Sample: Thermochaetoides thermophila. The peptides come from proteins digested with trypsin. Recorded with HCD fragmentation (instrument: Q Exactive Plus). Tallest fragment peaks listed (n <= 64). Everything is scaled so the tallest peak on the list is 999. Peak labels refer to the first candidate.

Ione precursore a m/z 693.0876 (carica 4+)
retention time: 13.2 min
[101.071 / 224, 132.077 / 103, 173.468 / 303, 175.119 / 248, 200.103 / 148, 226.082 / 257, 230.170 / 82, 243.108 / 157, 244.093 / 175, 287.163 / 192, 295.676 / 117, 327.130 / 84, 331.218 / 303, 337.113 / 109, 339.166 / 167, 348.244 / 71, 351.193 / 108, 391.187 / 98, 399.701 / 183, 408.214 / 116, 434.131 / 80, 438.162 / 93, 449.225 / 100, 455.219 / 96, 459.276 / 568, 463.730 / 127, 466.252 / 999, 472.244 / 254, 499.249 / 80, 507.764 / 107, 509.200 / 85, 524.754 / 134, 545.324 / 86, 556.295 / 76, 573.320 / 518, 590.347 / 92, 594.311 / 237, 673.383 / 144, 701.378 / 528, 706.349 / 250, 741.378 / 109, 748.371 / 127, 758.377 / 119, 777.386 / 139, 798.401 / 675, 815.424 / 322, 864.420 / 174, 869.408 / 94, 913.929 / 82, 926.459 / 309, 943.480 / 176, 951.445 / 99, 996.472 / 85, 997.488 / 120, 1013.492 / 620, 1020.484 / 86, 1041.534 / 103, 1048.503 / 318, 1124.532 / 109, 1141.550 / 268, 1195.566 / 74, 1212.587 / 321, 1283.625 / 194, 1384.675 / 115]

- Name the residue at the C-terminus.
  R, arginine.

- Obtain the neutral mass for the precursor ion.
  2768.321 Da; that is (m/z − 1.00728) times 4.

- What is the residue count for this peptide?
  Its length is 23 residues.

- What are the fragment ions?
  y1 +R at 175.12, y4 +PGH at 466.25, y5 +Q at 594.31, y6 +F at 741.38, y7 +G at 798.40, y7^2+ at 399.70, y8 +Q at 926.46, y8^2+ at 463.73, y9 +S at 1013.49, y10 +Q at 1141.55, y11 +A at 1212.59, y12 +A at 1283.63, y13 +T at 1384.68, y17^2+ at 913.93, b1 +[TMT6plex]-T at 331.22, b2 +Q at 459.28, b3 +N at 573.32, b4 +Q at 701.38, b5 +N at 815.42, b6 +Q at 943.48, y4-NH3 at 449.23, y7-NH3^2+ at 391.19, y8-NH3^2+ at 455.22, y9-NH3 at 996.47, y10-NH3 at 1124.53, y11-NH3 at 1195.57, y16-H2O^2+ at 869.41, b3-NH3 at 556.30, b7-NH3 at 997.49, a3 at 545.32, a4 at 673.38, int QA at 200.10, int QN at 243.11, int QD at 244.09, immonium Q at 101.07, whole tag at 230.17

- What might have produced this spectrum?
    [TMT6plex]-TQNQNQAQDQTAAQSQGFQPGHR (prob. 99%)

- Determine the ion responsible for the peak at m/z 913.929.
  m/z 913.929 is y17^2+: the last 17 residues (AQDQTAAQSQGFQPGHR), charge 2+.